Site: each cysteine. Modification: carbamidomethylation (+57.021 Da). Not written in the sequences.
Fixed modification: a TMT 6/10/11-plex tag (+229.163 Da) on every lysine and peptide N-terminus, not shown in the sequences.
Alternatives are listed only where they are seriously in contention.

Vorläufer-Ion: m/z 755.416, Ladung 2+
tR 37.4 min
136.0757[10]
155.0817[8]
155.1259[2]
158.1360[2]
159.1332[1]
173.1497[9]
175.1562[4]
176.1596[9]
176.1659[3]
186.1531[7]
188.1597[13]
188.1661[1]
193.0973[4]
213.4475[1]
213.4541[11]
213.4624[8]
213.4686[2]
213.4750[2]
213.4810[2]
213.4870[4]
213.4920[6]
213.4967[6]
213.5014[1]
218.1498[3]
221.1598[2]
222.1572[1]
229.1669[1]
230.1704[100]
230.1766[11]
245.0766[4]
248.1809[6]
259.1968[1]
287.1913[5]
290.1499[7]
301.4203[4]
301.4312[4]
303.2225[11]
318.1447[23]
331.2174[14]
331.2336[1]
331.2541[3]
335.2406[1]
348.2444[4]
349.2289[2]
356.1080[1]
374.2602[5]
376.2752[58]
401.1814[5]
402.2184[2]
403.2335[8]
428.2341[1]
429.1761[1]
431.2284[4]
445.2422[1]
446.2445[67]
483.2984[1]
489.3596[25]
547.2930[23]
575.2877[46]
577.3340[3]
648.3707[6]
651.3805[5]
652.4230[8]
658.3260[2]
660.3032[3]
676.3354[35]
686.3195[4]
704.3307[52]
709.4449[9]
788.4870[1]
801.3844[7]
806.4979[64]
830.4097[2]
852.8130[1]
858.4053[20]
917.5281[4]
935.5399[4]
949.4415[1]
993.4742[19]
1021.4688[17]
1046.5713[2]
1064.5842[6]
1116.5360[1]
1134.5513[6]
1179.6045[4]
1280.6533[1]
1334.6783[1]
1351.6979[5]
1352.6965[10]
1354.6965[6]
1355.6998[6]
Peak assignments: 376.28 (y1); 489.36 (y2); 652.42 (y3); 709.44 (y4); 806.50 (y5); 935.54 (y6); 1064.58 (y7); 1179.60 (y8); 331.22 (b1); 446.24 (b2); 575.29 (b3); 704.33 (b4); 801.38 (b5); 858.41 (b6); 1021.47 (b7); 1134.55 (b8); 917.53 (y6-18); 1046.57 (y7-18); 428.23 (b2-18); 686.32 (b4-18); 1116.54 (b8-18); 303.22 (a1); 547.29 (a3); 676.34 (a4); 830.41 (a6); 993.47 (a7); 155.08 (PG internal); 245.08 (DE internal); 318.14 (PGY internal); 431.23 (PGYI internal); 136.08 (imm. Y); 230.17 (whole tag)
First choice: TDEEPGYIK [99%]
Modified residues: only the fixed ones
Formula: C62[13C]8H110N12[15N]2O22
Calculated monoisotopic mass: 1508.8128 Da
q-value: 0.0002
Organism: Mus musculus
Order taken from the database: none

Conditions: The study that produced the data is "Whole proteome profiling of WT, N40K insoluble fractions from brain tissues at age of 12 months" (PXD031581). The sample comes from Mus musculus. Sample details: run type: fraction series; material: hippocampus; time: 12 months of age; extract: RIPA-insoluble fraction (8 M urea, 2% SDS); tmt mix: wild type and N40K transgenic; fraction: 25. Digestion protease: trypsin. Instrument: Q Exactive HF (fragmentation by HCD).